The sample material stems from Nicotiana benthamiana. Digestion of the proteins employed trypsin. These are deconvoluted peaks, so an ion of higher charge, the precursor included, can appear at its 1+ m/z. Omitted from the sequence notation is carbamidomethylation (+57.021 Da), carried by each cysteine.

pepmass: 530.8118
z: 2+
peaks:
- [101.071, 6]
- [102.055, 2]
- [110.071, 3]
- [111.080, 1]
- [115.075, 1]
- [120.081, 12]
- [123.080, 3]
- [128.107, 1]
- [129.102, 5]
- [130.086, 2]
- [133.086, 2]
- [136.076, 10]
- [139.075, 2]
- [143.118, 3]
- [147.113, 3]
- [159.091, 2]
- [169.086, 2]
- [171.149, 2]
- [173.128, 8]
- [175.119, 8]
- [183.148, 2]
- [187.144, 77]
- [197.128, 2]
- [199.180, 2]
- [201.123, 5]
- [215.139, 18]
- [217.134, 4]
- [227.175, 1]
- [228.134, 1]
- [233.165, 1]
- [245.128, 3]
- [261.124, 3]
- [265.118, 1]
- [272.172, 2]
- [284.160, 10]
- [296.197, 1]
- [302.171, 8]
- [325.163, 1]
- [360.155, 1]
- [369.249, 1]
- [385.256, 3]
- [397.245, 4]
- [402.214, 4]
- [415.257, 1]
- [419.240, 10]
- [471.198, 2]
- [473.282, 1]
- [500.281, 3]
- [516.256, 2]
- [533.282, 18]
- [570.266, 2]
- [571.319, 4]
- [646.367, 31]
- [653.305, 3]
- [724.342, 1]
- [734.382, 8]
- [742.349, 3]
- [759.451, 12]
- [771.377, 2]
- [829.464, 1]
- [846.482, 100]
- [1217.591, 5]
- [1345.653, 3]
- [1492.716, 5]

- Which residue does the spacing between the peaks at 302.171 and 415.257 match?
  Delta = 113.086; match: leucine or isoleucine (L/I) (residue mass 113.084).

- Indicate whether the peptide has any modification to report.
  No, there is none to report.

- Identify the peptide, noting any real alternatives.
  TLSILNPFR (very strong)

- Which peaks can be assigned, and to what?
  120.081 immonium F; 173.128 internal-LS-28; 175.119 y_1; 187.144 a_2; 197.128 b_2-18; 199.180 internal-IL-28; 201.123 internal-LS; 215.139 b_2; 217.134 internal-PF-28; 227.175 internal-IL; 228.134 internal-LN; 245.128 internal-PF; 284.160 b_3-18; 302.171 b_3; 397.245 b_4-18; 402.214 y_3-17; 415.257 b_4; 419.240 y_3; 516.256 y_4-17; 533.282 y_4; 646.367 y_5; 759.451 y_6; 829.464 y_7-17; 846.482 y_7

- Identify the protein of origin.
  Protein YIP (LOC104238486, A0A1U7XGE6, Nicotiana sylvestris), residues 94 to 102 (shared; other genes: 1).

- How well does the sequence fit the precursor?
  Taking 530.8111 as the calculated m/z, the error equals +1.3 ppm.

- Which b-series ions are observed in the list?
  b2, b3 and b4.